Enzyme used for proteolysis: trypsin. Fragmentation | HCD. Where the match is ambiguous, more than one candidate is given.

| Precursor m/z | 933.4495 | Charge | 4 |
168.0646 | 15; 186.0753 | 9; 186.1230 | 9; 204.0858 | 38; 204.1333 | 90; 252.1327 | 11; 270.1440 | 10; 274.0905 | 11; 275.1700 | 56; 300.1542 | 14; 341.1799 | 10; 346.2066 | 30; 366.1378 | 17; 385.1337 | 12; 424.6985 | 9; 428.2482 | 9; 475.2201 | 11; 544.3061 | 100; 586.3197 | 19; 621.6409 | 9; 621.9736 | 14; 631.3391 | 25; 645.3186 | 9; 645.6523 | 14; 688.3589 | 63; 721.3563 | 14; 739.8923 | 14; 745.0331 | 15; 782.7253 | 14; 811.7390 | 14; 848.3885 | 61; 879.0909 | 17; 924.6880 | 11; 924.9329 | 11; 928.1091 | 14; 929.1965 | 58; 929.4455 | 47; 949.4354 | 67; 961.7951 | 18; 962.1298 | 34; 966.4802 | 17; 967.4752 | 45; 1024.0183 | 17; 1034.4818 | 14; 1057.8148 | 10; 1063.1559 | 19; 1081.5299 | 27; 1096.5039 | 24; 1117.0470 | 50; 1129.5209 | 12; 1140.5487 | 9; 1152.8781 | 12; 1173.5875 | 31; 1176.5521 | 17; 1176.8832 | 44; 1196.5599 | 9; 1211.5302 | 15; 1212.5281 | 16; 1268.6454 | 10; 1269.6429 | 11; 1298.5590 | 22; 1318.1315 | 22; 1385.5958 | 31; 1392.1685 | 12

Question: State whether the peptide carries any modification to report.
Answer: Yes. Modification list: carbamidomethylation on C30.

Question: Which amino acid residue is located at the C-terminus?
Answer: Lysine, symbol K.

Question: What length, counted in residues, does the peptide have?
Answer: Peptide length = 38 residues.

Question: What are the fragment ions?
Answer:
  204.1333 y2
  275.1700 y3
  346.2066 y4
  544.3061 y6
  631.3391 y7
  688.3589 y8
  848.3885 y9
  424.6985 y9++
  949.4354 y10
  475.2201 y10++
  1096.5039 y11
  1211.5302 y12
  1298.5590 y13
  1385.5958 y14
  428.2482 b4
  586.3197 b6
  966.4802 b10
  1140.5487 b12
  1268.6454 b13
  739.8923 b15++
  621.6409 b19+++
  967.4752 b20++
  645.3186 b20+++
  1024.0183 b21++
  1081.5299 b22++
  721.3563 b22+++
  1117.0470 b23++
  745.0331 b23+++
  1173.5875 b24++
  782.7253 b24+++
  811.7390 b25+++
  1318.1315 b27++
  879.0909 b27+++
  928.1091 b28+++
  961.7951 b29+++
  1063.1559 b32+++
  1152.8781 b35+++
  1176.5521 b36+++
  186.1230 y2-H2O
  929.1965 p-NH3++++
  252.1327 GPP internal
  270.1440 PTA internal
  300.1542 EGI internal
  341.1799 PTAA internal
  385.1337 GPDD internal
  621.9736 b19+++ isotope
  645.6523 b20+++ isotope
  929.4455 p-NH3++++ isotope
  962.1298 b29+++ isotope
  1176.8832 b36+++ isotope
  1212.5281 y12 isotope
  1269.6429 b13 isotope

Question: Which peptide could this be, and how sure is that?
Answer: KEGITGPPADSSKPIGPDDAIDALSSDFTC(+57.02)GSPTAAGK (99%)

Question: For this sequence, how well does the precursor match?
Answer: Theory gives m/z 933.4493; the error is then +0.2 ppm.

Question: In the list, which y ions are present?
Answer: y2, y3, y4, y6, y7, y8, y9, y10, y11, y12, y13 and y14.